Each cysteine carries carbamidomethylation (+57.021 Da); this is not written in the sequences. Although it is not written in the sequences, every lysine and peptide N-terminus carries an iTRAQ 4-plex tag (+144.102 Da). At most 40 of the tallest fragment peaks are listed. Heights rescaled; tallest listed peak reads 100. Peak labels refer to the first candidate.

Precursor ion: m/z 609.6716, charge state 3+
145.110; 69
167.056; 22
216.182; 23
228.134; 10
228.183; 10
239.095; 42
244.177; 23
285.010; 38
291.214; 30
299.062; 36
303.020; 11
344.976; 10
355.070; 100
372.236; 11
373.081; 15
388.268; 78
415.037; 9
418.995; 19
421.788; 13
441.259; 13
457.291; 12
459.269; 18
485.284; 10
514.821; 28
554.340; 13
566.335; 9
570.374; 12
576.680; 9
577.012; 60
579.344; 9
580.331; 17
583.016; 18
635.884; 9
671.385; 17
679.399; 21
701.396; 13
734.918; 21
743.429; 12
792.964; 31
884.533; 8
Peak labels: [(291.21, "y1"), (388.27, "y2"), (244.18, "b1"), (372.24, "b2"), (459.27, "b3"), (701.40, "b5"), (580.33, "b8++"), (457.29, "y3-H3PO4"), (570.37, "y4-H3PO4"), (421.79, "y5-H3PO4++"), (514.82, "y7-H3PO4++"), (579.34, "y8-H3PO4++"), (635.88, "y9-H3PO4++"), (679.40, "y10-H3PO4++"), (743.43, "y11-H3PO4++"), (441.26, "b3-H2O"), (554.34, "b4-H2O"), (671.39, "b10-H3PO4++"), (216.18, "a1"), (577.01, "parent-H3PO4+++"), (145.11, "intact tag")]
Suggested sequence: VQSLEGEKLS(ph)PK
Conf.: 0.99
Chemical formula: C69[13C]9H136N18[15N]3O26P
Mass error: +0.7 ppm
Intensity explained: 54%
Source protein: Microtubule-associated protein 1B (Map1b, P14873)
Protein positions: 1766-1777
Taxon: Mus musculus
Precursor neutral mass: 1825.993 Da
Residues the ladder does not order: L4-E5, G6-K8, L9-S10

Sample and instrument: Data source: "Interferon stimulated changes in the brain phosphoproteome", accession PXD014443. Organism(s): Mus musculus. Protease used: trypsin. Data acquired on Q Exactive.